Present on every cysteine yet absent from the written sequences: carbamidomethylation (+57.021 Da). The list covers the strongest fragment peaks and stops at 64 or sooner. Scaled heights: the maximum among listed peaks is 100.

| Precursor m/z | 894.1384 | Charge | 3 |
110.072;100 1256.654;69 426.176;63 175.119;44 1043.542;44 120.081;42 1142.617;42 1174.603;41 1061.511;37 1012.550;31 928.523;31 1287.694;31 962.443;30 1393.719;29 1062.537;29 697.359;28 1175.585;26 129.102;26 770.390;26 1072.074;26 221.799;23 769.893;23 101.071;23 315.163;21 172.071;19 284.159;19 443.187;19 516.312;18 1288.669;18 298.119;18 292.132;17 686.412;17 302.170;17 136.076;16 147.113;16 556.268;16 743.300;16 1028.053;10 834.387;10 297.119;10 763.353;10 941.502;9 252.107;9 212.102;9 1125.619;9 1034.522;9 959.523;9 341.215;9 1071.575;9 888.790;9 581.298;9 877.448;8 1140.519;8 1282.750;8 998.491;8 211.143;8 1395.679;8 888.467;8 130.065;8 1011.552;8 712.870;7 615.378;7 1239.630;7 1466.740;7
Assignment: [Gln->pyro-Glu]-QWQLSHAQVLLHNVDNQAVLLDR [0.99]
Monoisotopic mass: 2679.3881 Da
Protein's organism: Homo sapiens
Observed mass: 2679.393 Da
Order taken from the database: Q1-W2, N16-Q17, L20-D22
Assignments: {"Q immonium": 101.071, "H immonium": 110.072, "y1": 175.119, "int(HN)": 252.107, "b2": 298.119, "int(QVL)": 341.215, "b3": 426.176, "int(NVDN)": 443.187, "y4": 516.312, "y5": 615.378, "y6": 686.412, "y12++": 697.359, "b12++": 712.870, "b6": 763.353, "b13++": 769.893, "b13++ isotope": 770.390, "b7": 834.387, "parent-NH3+++": 888.467, "y8": 928.523, "y17++": 959.523, "b8": 962.443, "y18++": 1028.053, "y9": 1043.542, "b9": 1061.511, "y19++": 1071.575, "y10": 1142.617, "b10": 1174.603, "y11-NH3": 1239.630, "y11": 1256.654, "b11": 1287.694, "y12": 1393.719}

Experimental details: The biological material was derived from Homo sapiens. Conditions of this sample: material: liver tissue; method: LC-MS/MS, Q Exactive HF. The enzyme used for digestion was trypsin. The technique used to fragment the peptides was HCD.